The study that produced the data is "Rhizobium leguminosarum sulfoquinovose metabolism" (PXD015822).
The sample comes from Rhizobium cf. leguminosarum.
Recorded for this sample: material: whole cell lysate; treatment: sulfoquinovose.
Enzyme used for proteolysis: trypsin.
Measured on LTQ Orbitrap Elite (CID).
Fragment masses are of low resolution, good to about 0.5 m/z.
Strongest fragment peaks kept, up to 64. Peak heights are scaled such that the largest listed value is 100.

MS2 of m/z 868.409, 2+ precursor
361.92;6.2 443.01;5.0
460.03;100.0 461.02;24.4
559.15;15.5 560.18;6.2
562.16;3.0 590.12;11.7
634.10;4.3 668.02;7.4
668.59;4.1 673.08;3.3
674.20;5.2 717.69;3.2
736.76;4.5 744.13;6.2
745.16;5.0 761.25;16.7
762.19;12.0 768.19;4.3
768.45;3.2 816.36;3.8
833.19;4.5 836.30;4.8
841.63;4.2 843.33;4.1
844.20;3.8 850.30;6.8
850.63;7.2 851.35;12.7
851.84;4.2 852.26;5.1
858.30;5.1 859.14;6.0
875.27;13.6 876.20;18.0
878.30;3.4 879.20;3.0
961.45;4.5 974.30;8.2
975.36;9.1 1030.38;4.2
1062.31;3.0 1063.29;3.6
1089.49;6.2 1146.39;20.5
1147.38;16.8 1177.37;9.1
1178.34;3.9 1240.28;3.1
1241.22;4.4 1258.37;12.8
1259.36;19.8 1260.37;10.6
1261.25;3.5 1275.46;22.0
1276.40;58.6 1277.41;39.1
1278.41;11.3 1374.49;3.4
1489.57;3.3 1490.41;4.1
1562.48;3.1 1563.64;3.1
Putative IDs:
  FVDVEGDVNSDVPSTR 99%
Molecular formula: C73H114N20O29; Calculated mass: 1734.8061 Da; Backbone bonds with an ion: 11 of 15; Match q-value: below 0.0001
Interpreted peaks: 460.03 (y4); 1276.40 (b12); 1277.41 (b12 isotope); 1275.46 (y12); 1146.39 (y11); 1259.36 (b12-NH3); 1147.38 (y11 isotope); 761.25 (y7); 559.15 (y5); 875.27 (y8); 1258.37 (y12-NH3 or b12-H2O); 762.19 (b7); 590.12 (b5); 1260.37 (b12-NH3 isotope); 975.36 (b9); 1177.37 (b11); 974.30 (y9); 560.18 (y5 isotope); 744.13 (b7-H2O); 361.92 (b3); 1089.49 (y10); 674.20 (y6); 858.30 (y8-NH3); 843.33 (b8-H2O); 1178.34 (b11 isotope); 1374.49 (y13); 1489.57 (y14); 562.16 (a5); 1062.31 (b10)